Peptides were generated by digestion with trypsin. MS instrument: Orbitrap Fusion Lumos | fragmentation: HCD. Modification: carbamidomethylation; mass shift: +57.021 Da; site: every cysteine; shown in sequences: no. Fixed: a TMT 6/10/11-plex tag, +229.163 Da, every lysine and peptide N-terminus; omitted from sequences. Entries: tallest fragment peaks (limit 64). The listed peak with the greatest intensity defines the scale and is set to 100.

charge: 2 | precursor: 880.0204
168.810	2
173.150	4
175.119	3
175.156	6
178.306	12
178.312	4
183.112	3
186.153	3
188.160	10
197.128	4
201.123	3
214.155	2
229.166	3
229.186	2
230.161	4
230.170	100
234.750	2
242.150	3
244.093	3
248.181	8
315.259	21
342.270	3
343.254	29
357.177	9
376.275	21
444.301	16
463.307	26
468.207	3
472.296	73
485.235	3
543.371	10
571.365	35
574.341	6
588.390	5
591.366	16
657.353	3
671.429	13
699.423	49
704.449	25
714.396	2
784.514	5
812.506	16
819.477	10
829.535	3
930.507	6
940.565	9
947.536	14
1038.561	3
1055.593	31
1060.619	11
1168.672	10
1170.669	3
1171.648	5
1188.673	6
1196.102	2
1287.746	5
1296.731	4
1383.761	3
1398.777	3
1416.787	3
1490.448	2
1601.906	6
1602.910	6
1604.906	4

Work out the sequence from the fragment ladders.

Precursor m/z 880.0204, charge 2+, neutral mass 1758.026 Da.

y ions, from the C-terminus, starting at water plus a proton (19.018):
y1 376.275: +357.257 = K(+229.16)
y2 463.307: +87.032 = S
y3 591.366: +128.059 = Q
y4 704.449: +113.083 = L/I
y5 819.477: +115.028 = D
y6 947.536: +128.059 = Q
y7 1060.619: +113.083 = L/I
y8 1188.673: +128.054 = Q
y9 1287.746: +99.073 = V
y10 1416.787: +129.041 = E
Last y ion to MH+: 342.25 = L/I with the terminal +229.16

Series: b; read from: N-terminus; start: a proton (1.007):
b1 343.254: +342.247 = L/I with the terminal +229.16
b2 472.296: +129.042 = E
b3 571.365: +99.069 = V
b4 699.423: +128.058 = Q
b5 812.506: +113.083 = L/I
b6 940.565: +128.059 = Q
b7 1055.593: +115.028 = D
b8 1168.672: +113.079 = L/I
b9 1296.731: +128.059 = Q
b10 1383.761: +87.030 = S
What is left from the last b ion to MH+ less water: 357.26 = K(+229.16)

The spectrum matches LEVQLQDLQSK, whose calculated mass is 1758.029 Da. These steps cannot tell L from I.

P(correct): 99%
Matched peaks:
intact tag: 230.170
b2: 472.296
b4: 699.423
b3: 571.365
b7: 1055.593
b1: 343.254
y2: 463.307
y4: 704.449
a1: 315.259
y1: 376.275
a2: 444.301
b5: 812.506
y3: 591.366
y6: 947.536
a4: 671.429
y7: 1060.619
y5: 819.477
b8: 1168.672
a3: 543.371
internal EVQ: 357.177
b6: 940.565
y8: 1188.673
y6-NH3: 930.507
y3-NH3: 574.341
y9: 1287.746
y8-NH3: 1171.648
a5: 784.514
b9: 1296.731
internal QLQD: 485.235
b7-NH3: 1038.561
y8-H2O: 1170.669
y10: 1416.787
y10-H2O: 1398.777
internal QD: 244.093
b10: 1383.761
internal QL: 242.150
internal QL-CO: 214.155